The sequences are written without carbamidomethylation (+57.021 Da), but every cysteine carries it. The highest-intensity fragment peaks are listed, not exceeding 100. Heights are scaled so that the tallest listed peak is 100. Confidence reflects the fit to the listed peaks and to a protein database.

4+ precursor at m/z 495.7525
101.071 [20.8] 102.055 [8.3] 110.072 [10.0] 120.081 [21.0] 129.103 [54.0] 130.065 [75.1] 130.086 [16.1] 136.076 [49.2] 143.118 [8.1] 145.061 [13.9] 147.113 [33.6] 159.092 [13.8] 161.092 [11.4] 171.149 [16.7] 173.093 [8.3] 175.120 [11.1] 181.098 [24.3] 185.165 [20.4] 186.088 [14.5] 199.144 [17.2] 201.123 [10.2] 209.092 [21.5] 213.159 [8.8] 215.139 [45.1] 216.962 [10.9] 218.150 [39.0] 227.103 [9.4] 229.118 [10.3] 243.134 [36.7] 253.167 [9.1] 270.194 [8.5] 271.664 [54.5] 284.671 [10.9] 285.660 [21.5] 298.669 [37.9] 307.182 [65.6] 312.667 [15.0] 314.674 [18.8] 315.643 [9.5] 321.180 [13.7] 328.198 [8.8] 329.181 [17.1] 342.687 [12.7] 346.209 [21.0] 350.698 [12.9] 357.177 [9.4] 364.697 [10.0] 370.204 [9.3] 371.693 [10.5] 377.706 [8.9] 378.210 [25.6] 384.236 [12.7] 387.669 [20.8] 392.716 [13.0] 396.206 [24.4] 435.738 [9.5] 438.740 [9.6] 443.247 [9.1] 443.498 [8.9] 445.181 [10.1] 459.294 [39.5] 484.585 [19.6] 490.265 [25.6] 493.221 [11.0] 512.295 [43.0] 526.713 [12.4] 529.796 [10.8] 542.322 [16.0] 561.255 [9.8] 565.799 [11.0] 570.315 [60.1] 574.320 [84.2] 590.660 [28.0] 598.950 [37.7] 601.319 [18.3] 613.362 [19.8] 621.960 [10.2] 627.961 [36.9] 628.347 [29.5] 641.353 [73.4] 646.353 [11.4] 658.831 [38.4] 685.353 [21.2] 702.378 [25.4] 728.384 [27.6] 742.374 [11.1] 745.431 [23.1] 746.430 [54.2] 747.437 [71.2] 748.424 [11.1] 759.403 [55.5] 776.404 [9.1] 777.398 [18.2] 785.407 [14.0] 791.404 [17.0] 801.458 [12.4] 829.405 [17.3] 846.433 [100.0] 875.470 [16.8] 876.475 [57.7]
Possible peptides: {"LDLDLSQFVDVCIDQAK with an M+1 precursor": "probable, 85%", "none of these": "unlikely, 15%"}
Modified residues: only the fixed ones
Elemental formula: C86H139N21O30S
Calculated monoisotopic mass: 1977.9717 Da
Share of listed intensity explained: 18%
Observed mass: 1978.981 Da (M+1 peak)
Marked peaks: 101.071 Q immonium; 120.081 F immonium; 129.103 y1-18; 130.086 y1-17; 147.113 y1; 201.123 a2; 218.150 y2; 229.118 b2; 328.198 y3-18; 329.181 y3-17; 346.209 y3; 542.322 a5; 570.315 b5; 574.320 y5; 785.407 b7
Likely co-fragmented peptide: LRNWASGQDLQAK/3 at m/z 496.26, with 270.194 b2; 384.236 b3; 459.294 y4; 641.353 b5; 702.378 y6; 728.384 b6; 759.403 y7; 846.433 y8

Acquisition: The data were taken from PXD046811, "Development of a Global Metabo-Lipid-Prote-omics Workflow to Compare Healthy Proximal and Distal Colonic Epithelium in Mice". Sample from Mus musculus. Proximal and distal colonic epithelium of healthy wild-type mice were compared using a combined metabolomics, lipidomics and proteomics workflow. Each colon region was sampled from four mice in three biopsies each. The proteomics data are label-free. The sample: genotype: wild type; health: healthy. The sample was digested using trypsin. Data were collected with HCD fragmentation on Q Exactive HF-X.